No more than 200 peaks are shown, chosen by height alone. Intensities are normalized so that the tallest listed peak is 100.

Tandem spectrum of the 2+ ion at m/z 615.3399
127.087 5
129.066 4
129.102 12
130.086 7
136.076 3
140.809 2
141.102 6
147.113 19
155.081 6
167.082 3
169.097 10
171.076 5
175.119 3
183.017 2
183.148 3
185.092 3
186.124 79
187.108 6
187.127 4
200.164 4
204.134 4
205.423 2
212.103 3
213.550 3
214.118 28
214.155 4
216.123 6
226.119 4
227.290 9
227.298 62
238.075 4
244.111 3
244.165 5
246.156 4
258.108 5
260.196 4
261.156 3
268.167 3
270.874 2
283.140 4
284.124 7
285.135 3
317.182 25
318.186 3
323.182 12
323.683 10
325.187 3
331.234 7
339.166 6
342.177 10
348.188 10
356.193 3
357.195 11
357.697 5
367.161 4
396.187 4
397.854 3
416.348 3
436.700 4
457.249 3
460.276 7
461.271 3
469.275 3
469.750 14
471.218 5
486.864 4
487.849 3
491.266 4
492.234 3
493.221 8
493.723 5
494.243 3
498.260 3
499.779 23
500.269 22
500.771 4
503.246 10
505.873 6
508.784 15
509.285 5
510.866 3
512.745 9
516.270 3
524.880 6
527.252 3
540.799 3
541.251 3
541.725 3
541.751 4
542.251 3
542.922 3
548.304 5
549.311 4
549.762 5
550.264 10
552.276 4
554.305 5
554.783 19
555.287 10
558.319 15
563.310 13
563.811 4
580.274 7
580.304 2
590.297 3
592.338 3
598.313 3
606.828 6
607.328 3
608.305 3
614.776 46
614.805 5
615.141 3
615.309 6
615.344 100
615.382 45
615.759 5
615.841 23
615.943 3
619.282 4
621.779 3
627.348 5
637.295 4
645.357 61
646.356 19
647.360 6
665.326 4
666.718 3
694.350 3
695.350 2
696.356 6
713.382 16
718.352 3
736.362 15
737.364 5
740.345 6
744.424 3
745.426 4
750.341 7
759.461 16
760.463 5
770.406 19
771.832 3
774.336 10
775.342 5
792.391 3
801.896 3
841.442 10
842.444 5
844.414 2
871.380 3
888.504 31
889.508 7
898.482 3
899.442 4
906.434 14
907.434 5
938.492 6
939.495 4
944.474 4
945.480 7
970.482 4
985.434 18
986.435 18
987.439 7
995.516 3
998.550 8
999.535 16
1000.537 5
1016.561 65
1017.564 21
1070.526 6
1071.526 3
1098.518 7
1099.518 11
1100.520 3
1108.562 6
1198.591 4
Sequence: NVQELK(cm)EAIK
P(correct): 0.70
Observed mass: 1228.665 Da
Interpreted peaks: 129.102 = y1-H2O, 130.086 = y1-NH3, 147.113 = y1, 186.124 = a2, 187.127 = a2 M+1, 214.118 = b2, 260.196 = y2, 331.234 = y3, 342.177 = b3, 460.276 = y4, 471.218 = b4, 499.779 = y8-H2O++, 500.269 = y8-NH3++, 500.771 = y8-NH3++ M+1, 508.784 = y8++, 509.285 = y8++ M+1, 558.319 = y9++, 606.828 = precursor-NH3++, 607.328 = precursor-NH3++ M+1, 615.344 = precursor++, 615.841 = precursor++ M+1, 759.461 = y6, 760.463 = y6 M+1, 770.406 = b6, 888.504 = y7, 889.508 = y7 M+1, 899.442 = b7, 970.482 = b8, 998.550 = y8-H2O, 999.535 = y8-NH3, 1000.537 = y8-NH3 M+1, 1016.561 = y8, 1017.564 = y8 M+1

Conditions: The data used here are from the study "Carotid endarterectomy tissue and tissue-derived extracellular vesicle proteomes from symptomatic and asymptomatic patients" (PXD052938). Derived from Homo sapiens. Carotid endarterectomy specimens from symptomatic and asymptomatic patients were dissected into the maximally diseased plaque zone and adjacent marginal zones. Extracellular vesicles were isolated from each region and profiled by label-free proteomics alongside a subset of intact tissues. The aim is to see how the plaque vesicle proteome differs by symptom status and tissue region. Protease for the digest: trypsin. Recorded with HCD fragmentation (instrument: Orbitrap Exploris 480).